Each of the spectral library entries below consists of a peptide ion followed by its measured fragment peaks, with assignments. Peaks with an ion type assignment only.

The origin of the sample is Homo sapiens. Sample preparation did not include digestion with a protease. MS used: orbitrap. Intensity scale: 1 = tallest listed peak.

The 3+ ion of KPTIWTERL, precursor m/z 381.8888
159.0916, 1.000 [immonium W]
171.1127, 0.064 [int(PT-CO)]
181.0972, 0.123 [int(PT-H2O)]
199.1077, 0.116 [int(PT)]
209.1285, 0.116 [y3²⁺]
226.1551, 0.374 [b2]
271.1769, 0.111 [y2-NH3]
288.2034, 0.121 [y2]
294.1815, 0.090 [int(PTI-H2O)]
312.1919, 0.063 [int(PTI)]
327.2027, 0.109 [b3]
412.2917, 0.092 [a4]
417.2455, 0.285 [y3]
422.2765, 0.072 [b4-H2O]
440.2869, 0.213 [b4]
518.2932, 0.824 [y4]
704.3727, 0.168 [y5]
Est. probability: 99%

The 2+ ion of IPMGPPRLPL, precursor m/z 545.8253
132.1020, 0.114 [y1]
183.1491, 0.079 [a2]
201.1057, 0.244 [int(PM-CO)]
211.1443, 0.073 [b2]
229.1009, 0.084 [int(PM)]
229.1549, 0.052 [y2]
286.1221, 0.069 [int(PMG)]
408.2351, 0.031 [int(GPPR)]
595.3932, 0.093 [y5]
692.4453, 0.344 [y6]
749.4670, 1.000 [y7]
880.5072, 0.848 [y8]
977.5602, 0.303 [y9]
Est. probability: 99%